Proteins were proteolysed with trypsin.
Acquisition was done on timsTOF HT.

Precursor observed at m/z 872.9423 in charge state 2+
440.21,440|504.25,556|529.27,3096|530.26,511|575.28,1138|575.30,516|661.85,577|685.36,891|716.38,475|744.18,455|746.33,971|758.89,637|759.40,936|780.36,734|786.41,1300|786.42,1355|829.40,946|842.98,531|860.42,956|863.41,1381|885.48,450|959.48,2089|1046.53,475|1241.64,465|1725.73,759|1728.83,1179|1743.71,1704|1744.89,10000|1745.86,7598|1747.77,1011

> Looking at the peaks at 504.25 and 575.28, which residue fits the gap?
The spacing comes out at 71.03. That corresponds to alanine (A), residue mass 71.04.

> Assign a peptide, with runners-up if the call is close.
  VEFQAN[Deamidated]GLVSGLPGAER - 85%

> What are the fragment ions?
529.27 -> y5+; 786.41 -> y8+; 885.48 -> y9+; 1241.64 -> y13+; 685.36 -> y14++; 758.89 -> y15++; 504.25 -> b4+; 575.28 -> b5+; 860.42 -> b8+; 959.48 -> b9+; 1046.53 -> b10+; 1744.89 -> parent+

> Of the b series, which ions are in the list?
b4, b5, b8, b9 and b10.

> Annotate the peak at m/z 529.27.
m/z 529.27 is assigned as y5+, that is, the last 5 residues (PGAER), charge 1+.